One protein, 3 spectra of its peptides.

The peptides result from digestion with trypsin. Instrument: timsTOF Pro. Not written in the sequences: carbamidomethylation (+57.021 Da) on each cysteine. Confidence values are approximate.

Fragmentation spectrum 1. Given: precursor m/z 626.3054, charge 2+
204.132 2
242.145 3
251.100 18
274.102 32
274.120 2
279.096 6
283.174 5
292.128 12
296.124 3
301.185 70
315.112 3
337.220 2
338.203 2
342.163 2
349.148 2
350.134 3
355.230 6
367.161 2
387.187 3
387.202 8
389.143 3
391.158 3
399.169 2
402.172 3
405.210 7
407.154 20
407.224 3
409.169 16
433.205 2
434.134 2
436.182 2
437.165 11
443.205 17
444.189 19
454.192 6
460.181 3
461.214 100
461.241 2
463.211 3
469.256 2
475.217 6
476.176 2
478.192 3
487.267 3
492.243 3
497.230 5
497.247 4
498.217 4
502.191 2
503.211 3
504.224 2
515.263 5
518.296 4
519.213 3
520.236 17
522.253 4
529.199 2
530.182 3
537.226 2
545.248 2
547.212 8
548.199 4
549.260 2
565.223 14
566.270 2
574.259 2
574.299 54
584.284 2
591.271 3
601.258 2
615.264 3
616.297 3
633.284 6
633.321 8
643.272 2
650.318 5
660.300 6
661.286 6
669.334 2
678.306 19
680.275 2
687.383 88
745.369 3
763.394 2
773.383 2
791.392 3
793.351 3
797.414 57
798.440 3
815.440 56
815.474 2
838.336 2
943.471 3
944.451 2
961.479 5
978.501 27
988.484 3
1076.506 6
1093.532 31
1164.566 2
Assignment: SADYQLICPGK, probability 99%
Annotated peaks:
204.13	y2
251.10	DY-CO internal
274.10	b3
274.12	IC internal
279.10	DY internal
283.17	y3-H2O
292.13	YQ internal
301.19	y3
315.11	CPG internal
350.13	ADY internal
355.23	QLI internal
387.20	LIC internal
405.21	YQL internal
407.15	DYQ internal
409.17	a4
437.17	b4
443.21	y4-H2O
444.19	y4-NH3
461.21	y4
478.19	ADYQ internal
515.26	QLIC internal
518.30	YQLI internal
520.24	DYQL internal
537.23	a5
547.21	b5-H2O
548.20	b5-NH3
565.22	b5
574.30	y5
660.30	b6-H2O
661.29	b6-NH3
678.31	b6
687.38	y6
763.39	a7
773.38	b7-H2O
791.39	b7
815.44	y7
961.48	y8-NH3
978.50	y8
1076.51	y9-NH3
1093.53	y9
1164.57	y10

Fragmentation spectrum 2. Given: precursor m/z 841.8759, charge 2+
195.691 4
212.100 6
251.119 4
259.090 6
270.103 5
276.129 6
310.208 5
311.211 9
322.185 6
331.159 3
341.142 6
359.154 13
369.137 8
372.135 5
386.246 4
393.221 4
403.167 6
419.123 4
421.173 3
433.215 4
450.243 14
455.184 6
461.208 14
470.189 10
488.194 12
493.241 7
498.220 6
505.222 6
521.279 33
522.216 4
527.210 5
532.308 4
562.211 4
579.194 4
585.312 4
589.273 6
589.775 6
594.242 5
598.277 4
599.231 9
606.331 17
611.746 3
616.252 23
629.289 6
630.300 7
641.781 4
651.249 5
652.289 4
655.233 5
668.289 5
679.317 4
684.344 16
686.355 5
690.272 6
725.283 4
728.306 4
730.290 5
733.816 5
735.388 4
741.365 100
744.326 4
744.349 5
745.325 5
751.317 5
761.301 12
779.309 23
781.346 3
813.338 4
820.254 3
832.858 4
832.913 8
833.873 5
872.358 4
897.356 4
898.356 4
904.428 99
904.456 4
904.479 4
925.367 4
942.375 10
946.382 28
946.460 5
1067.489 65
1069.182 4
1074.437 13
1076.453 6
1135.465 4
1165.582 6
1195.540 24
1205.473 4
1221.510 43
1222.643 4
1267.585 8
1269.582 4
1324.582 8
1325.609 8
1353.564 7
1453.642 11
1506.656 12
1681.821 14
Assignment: ASAEEQYYGYAGAFR, probability 99%
Annotated peaks:
212.10	b3-H2O
259.09	EE internal
322.19	y2
331.16	a4
341.14	b4-H2O
359.15	b4
393.22	y3
433.22	y4-NH3
450.24	y4
470.19	b5-H2O
488.19	b5
521.28	y5
598.28	y10 2+
599.23	b6-NH3
616.25	b6
684.34	y6
741.37	y7
751.32	a7
761.30	b7-H2O
779.31	b7
832.86	p-H2O 2+
904.43	y8
942.38	b8
1067.49	y9
1195.54	y10
1324.58	y11
1453.64	y12
1506.66	y13-H2O
Likely interfering peptide: LTLMFQSDDNNPER (2+, m/z 840.39): b5 606.33, y6 744.33, y8 946.38, y9 1074.44, y10 1221.51

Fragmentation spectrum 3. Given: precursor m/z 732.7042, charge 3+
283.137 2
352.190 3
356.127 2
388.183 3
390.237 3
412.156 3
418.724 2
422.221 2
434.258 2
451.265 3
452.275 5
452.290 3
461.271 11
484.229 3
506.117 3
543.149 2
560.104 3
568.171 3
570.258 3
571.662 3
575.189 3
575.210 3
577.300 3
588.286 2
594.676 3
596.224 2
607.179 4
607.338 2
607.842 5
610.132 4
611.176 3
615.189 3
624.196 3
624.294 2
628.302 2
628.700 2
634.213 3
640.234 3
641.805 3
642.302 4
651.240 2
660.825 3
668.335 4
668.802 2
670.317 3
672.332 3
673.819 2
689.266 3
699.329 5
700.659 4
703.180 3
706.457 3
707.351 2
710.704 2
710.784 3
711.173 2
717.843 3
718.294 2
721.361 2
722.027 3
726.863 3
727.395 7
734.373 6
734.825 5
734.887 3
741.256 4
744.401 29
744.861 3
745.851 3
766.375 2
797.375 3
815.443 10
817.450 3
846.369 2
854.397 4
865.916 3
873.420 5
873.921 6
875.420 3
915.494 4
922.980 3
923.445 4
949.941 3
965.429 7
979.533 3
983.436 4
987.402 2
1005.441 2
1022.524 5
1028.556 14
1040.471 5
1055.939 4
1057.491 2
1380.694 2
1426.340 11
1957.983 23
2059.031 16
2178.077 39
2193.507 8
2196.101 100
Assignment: HTIVSENSDGKNVAPWASGVK, probability 99%
Annotated peaks:
388.18	SDGK internal
390.24	y4
451.27	b4
461.27	y5
607.34	y12 2+
641.81	b12 2+
642.30	b12 2+ 13C
717.84	b14-H2O 2+
726.86	b14 2+
744.40	y7
766.38	b15-H2O 2+
815.44	y8
873.42	y17 2+
873.92	y17 2+ 13C
965.43	b9-H2O
983.44	b9
1028.56	y10
1040.47	b10
1957.98	y19
2059.03	y20
2196.10	p

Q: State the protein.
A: Serotransferrin (tfa, A0A8D0AFZ3, Sander lucioperca).

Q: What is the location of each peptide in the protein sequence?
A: ASAEEQYYGYAGAFR (519-533), HTIVSENSDGKNVAPWASGVK (547-567), SADYQLICPGK (568-578).

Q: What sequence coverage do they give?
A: Coverage 7% (47/696 residues).